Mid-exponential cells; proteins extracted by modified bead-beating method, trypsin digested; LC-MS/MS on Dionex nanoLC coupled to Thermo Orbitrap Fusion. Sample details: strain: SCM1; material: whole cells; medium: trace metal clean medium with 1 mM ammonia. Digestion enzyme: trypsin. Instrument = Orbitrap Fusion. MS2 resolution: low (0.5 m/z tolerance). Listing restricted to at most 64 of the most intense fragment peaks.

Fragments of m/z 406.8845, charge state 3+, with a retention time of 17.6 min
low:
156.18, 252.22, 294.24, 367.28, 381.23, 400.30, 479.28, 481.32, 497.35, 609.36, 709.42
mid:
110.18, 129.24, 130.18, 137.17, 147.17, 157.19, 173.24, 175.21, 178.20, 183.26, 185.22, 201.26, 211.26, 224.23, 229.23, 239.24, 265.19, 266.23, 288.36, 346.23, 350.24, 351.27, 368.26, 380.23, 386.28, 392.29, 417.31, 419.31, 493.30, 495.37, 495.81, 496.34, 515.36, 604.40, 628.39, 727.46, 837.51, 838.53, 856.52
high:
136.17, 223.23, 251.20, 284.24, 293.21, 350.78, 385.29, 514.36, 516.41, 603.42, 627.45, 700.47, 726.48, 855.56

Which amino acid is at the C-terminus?
Residue: lysine (K).

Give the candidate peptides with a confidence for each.
LSYEVLETHK
Est. probability: 99%
Next best: -

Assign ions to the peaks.
  136.17 imm. Y
  726.48 y6
  627.45 y5
  855.56 y7
  514.36 y4
  284.24 y2
  385.29 y3
  496.34 y4-H2O
  173.24 a2
  266.23 y2-H2O
  727.46 y6+i
  856.52 y7+i
  201.26 b2
  628.39 y5+i
  837.51 y7-H2O
  110.18 imm. H
  147.17 y1
  368.26 y3-NH3
  493.30 b4
  129.24 y1-H2O
  515.36 y4+i
  386.28 y3+i
  419.31 y7-H2O^2
  346.23 b3-H2O
  367.28 y3-H2O